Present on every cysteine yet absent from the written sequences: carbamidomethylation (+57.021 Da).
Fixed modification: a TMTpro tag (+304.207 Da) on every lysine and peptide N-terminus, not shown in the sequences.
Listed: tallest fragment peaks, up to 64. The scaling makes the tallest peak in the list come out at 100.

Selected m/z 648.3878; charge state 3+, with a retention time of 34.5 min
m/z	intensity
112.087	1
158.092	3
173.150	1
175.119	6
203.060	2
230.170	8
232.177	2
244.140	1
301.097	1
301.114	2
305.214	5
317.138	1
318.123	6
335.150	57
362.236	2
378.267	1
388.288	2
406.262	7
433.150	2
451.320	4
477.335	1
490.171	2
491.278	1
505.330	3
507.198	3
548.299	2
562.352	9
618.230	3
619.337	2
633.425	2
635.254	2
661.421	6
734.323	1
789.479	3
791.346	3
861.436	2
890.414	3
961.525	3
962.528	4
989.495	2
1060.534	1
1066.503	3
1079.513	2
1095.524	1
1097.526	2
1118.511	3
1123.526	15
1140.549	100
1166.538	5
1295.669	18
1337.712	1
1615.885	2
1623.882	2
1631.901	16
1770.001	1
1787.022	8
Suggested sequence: GEGAQNQAKK
Confidence: 90%
Lower-ranked matches: nothing close
PTMs: only the fixed ones | Calculated monoisotopic mass: 1942.1418 Da | Mass error: -0.1 ppm | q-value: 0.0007 | From protein: Ribosome-binding protein 1 (Rrbp1, Q99PL5) | Taxon: Mus musculus | Order not fixed by the main ion series: Q5-N6
Ion assignments: y1+ = 451.32, b1+ = 362.24, b2+ = 491.28, b3+ = 548.30, b4+ = 619.34, b6+ = 861.44, b7+ = 989.50, b8+ = 1060.53, tag ion = 305.21
Probable co-eluting peptide: TVGVQGDCR, 2+, precursor 648.34. Ions: y1+ = 175.12, y2+ = 335.15, b2+ = 505.33, y4+ = 507.20, b3+ = 562.35, y5+ = 635.25, b4+ = 661.42, y6+ = 734.32, b5+ = 789.48, y7+ = 791.35, y8+ = 890.41, b7+ = 961.53

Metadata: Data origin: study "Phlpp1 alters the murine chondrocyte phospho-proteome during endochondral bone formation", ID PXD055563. Sample origin: Mus musculus. The study asks whether the phosphatases Phlpp1 and Phlpp2 regulate endochondral ossification and how their loss changes chondrocyte signaling. Chondrocytes from wild type, Phlpp1-/-, Phlpp2-/- and Phlpp1/2 double knockout mice were profiled by TMTpro-multiplexed total and phospho-proteomics, alongside transcriptomics. Sample conditions: material: chondrocytes; extract: total protein (unenriched); fraction: 08. Protease for the digest: trypsin. The mass spectrometer was Orbitrap Fusion Lumos.